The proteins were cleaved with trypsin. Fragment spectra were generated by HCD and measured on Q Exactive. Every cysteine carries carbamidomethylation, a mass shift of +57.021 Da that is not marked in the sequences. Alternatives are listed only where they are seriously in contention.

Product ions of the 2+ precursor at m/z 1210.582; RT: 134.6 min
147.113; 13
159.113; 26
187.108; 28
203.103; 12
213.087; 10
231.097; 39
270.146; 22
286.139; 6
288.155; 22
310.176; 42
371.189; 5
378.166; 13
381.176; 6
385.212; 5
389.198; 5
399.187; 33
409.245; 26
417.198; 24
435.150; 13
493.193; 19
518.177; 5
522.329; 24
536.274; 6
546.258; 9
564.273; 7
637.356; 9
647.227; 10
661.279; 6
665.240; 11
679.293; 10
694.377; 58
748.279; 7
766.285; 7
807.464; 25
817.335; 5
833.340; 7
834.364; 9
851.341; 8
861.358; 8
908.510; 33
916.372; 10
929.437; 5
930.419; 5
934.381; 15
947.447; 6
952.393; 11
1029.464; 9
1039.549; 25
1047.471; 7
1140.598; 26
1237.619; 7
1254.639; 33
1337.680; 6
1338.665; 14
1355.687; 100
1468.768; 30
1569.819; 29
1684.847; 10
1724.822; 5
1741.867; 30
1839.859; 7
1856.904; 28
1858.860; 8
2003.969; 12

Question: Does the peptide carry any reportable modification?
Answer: Modified: yes (deamidation on N6).

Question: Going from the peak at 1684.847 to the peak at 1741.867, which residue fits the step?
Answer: The two peaks differ by 57.020; this matches glycine (G), residue mass 57.021.

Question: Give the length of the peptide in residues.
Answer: It has 22 residues.

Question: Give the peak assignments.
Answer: 147.113 -> y(1)+ +K, 310.176 -> y(2)+ +Y, 409.245 -> y(3)+ +V, 522.329 -> y(4)+ +I, 637.356 -> y(5)+ +D, 694.377 -> y(6)+ +G, 807.464 -> y(7)+ +L, 908.510 -> y(8)+ +T, 1039.549 -> y(9)+ +M, 1140.598 -> y(10)+ +T, 1254.639 -> y(11)+ +N, 1355.687 -> y(12)+ +T, 1468.768 -> y(13)+ +I, 1569.819 -> y(14)+ +T, 1684.847 -> y(15)+ +D, 1741.867 -> y(16)+ +G, 1856.904 -> y(17)+ +N[+0.9840], 2003.969 -> y(18)+ +F, 187.108 -> b(2)+ +SV, 288.155 -> b(3)+ +T, 417.198 -> b(4)+ +E, 679.293 -> b(6)+ +FN[+0.9840], 851.341 -> b(8)+ +GD, 952.393 -> b(9)+ +T, 1237.619 -> y(11)-NH3+, 1337.680 -> y(12)-H2O+, 1338.665 -> y(12)-NH3+, 1839.859 -> y(17)-NH3+, 270.146 -> b(3)-H2O+, 399.187 -> b(4)-H2O+, 546.258 -> b(5)-H2O+, 661.279 -> b(6)-H2O+, 833.340 -> b(8)-H2O+, 934.381 -> b(9)-H2O+, 1047.471 -> b(10)-H2O+, 159.113 -> a(2)+, 203.103 -> int. TE-CO, 213.087 -> int. TE-H2O, 231.097 -> int. TE, 286.139 -> int. LGD, 378.166 -> int. TEF, 435.150 -> int. FN[+0.9840]GD, 493.193 -> int. TEFN[+0.9840]

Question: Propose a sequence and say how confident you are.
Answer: SVTEFN[+0.9840]GDTITNTMTLGDIVYK
Confidence: 99%

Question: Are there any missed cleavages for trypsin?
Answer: No missed sites.

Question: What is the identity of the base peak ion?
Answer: The peak at m/z 1355.687 is y(12)+: the last 12 residues (TNTMTLGDIVYK), charge 1+.